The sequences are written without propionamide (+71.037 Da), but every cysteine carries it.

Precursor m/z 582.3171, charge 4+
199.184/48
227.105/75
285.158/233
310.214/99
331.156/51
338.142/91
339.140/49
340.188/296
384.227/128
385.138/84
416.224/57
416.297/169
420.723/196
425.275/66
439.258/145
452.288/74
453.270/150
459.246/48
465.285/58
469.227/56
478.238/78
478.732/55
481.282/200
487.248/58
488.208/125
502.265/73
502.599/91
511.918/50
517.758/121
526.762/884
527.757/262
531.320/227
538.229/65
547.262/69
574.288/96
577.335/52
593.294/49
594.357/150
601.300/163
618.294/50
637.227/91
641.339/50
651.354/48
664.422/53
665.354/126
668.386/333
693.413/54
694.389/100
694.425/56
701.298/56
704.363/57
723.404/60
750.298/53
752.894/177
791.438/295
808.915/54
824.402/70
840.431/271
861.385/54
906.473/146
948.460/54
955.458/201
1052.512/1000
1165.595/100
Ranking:
1) NGIVPIVEPEILPDGDHDLKR [0.99]
Modified residues: none; Monoisotopic mass: 2325.2329 Da; Mass error: +2.8 ppm; Explained intensity: 70%; Cleavages seen: 13 of 20; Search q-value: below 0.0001; Neutral mass: 2325.239 Da; Termini: one end was not made by the enzyme; Order not fixed by the main ion series: N1-I3, V7-E8, E10-I11, G15-D16, L19-R21
Assignments: int. EP = 227.105 | b3+ = 285.158 | int. IVP = 310.214 | int. PEI = 340.188 | b4+ = 384.227 | int. PDGD = 385.138 | y3+ = 416.297 | y7++ = 420.723 | int. PIVE = 439.258 | int. PEIL = 453.270 | y8-H2O++ = 469.227 | y8++ = 478.238 | b5+ = 481.282 | y13+++ = 502.265 | y13+++ isotope = 502.599 | y9-H2O++ = 517.758 | y9++ = 526.762 | y4+ = 531.320 | y10-H2O++ = 574.288 | b6-NH3+ = 577.335 | b6+ = 594.357 | int. PDGDHD = 637.227 | y5-NH3+ = 651.354 | int. PIVEPE = 665.354 | y5+ = 668.386 | y12++ = 704.363 | y13++ = 752.894 | y14-NH3++ = 808.915 | y7+ = 840.431 | y8+ = 955.458 | y9+ = 1052.512 | y10+ = 1165.595

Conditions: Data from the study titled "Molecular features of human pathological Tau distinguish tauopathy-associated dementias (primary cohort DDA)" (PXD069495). Source species: Homo sapiens. Recorded for this sample: material: cerebral cortex; clinical group: chronic traumatic encephalopathy; extract: sarkosyl-insoluble fraction. The digest was prepared with trypsin. Data acquired on timsTOF Pro.